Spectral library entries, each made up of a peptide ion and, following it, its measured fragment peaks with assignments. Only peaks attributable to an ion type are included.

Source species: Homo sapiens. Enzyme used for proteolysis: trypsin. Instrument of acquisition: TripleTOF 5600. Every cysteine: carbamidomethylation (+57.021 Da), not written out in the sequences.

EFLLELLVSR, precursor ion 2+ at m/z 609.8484
	243.133 ; intensité 232 (int LE)
	249.124 ; intensité 889 (a2)
	361.215 ; intensité 307 (y3)
	390.202 ; intensité 412 (b3)
	474.298 ; intensité 523 (y4)
	587.379 ; intensité 709 (y5)
	716.420 ; intensité 999 (y6)
	745.411 ; intensité 174 (b6)
	829.502 ; intensité 407 (y7)
	942.587 ; intensité 988 (y8)
Probability: 99%